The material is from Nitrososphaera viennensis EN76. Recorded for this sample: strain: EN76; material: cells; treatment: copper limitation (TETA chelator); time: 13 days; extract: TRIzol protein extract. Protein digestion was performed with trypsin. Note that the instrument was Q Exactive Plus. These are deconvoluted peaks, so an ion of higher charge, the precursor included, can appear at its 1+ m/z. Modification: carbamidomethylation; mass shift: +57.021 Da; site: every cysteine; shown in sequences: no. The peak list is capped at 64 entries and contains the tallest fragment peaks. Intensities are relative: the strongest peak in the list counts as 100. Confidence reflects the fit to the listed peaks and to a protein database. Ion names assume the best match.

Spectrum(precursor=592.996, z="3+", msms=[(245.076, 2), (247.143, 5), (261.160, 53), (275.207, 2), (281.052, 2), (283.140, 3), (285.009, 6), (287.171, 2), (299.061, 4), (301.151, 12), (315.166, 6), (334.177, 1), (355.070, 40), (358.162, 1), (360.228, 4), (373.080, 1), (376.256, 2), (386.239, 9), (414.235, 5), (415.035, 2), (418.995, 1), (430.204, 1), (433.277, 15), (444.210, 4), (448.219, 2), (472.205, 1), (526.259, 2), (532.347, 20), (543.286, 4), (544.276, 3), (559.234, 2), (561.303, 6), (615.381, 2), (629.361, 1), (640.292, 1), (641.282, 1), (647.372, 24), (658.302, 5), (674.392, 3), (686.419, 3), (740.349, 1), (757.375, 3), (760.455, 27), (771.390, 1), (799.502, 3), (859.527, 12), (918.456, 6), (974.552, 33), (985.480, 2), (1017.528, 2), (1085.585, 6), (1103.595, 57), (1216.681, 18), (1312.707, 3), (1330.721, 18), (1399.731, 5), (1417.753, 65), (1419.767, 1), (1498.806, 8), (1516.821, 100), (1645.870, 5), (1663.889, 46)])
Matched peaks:
y2 +KK: 275.21
y3 +T: 376.26
y4 +G: 433.28
y5 +V: 532.35
y6 +D: 647.37
y7 +I: 760.46
y8 +V: 859.53
y9 +D: 974.55
y10 +E: 1103.60
y11 +I: 1216.68
y12 +N: 1330.72
y13 +S: 1417.75
y14 +V: 1516.82
y15 +F: 1663.89
b2 +IF: 261.16
b3 +V: 360.23
b5 +SN: 561.30
b6 +I: 674.39
b8 +ED: 918.46
b9 +V: 1017.53
y6-H2O: 629.36
y10-H2O: 1085.59
y12-H2O: 1312.71
y13-H2O: 1399.73
y14-H2O: 1498.81
y15-H2O: 1645.87
b5-NH3: 544.28
internal ED: 245.08
internal FV: 247.14
internal VSN-H2O: 283.14
internal GTK: 287.17
internal VSN: 301.15
internal SNI: 315.17
internal FVS: 334.18
internal IED: 358.16
internal VGTK: 386.24
internal VSNI: 414.24
internal SNIE: 444.21
internal FVSN: 448.22
internal NIED: 472.21
Potential peptides:
#1 IFVSNIEDVIDVGTKK	99%
PTMs: none | Elemental formula: C80H133N19O26 | Matched intensity: 87% | Bonds covered: 14 of 15 | Species: Nitrososphaera viennensis | Measured neutral mass: 1775.966 Da